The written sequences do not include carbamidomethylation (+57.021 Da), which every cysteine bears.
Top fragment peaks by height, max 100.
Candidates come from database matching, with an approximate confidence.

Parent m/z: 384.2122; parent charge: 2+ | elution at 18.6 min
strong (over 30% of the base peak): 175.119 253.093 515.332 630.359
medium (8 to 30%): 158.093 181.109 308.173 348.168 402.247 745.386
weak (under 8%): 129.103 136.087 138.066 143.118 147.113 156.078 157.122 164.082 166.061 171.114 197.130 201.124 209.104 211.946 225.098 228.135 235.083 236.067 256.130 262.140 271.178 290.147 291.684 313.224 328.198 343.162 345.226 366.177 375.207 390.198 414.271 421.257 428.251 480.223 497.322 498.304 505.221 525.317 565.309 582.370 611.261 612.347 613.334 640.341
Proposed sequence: HDLGGLR
Assignment confidence: high
Could also be: none in contention
Mods: none; Molecular formula: C32H54N12O10; Error: +1.6 ppm; Matched intensity: 75%; Backbone bonds with an ion: 6 of 6; Protein's organism: Brucella abortus; Neutral mass: 766.410 Da
Peak assignments: 143.118 int. LG-CO, 158.093 y1-NH3, 171.114 int. LG, 175.119 y1, 225.098 a2, 228.135 int. LGG, 235.083 b2-H2O, 253.093 b2, 271.178 y2-NH3, 328.198 y3-NH3, 343.162 int. DLGG, 345.226 y3, 348.168 b3-H2O, 366.177 b3, 375.207 prec-H2O++, 402.247 y4, 480.223 b5, 498.304 y5-NH3, 515.332 y5, 612.347 y6-H2O, 613.334 y6-NH3, 630.359 y6

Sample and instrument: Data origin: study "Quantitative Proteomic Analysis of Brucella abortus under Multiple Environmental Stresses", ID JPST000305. The sample was prepared from Brucella abortus. Recorded for this sample: strain: 104-M; material: cells. The protease here was trypsin. For these measurements the instrument was Q Exactive.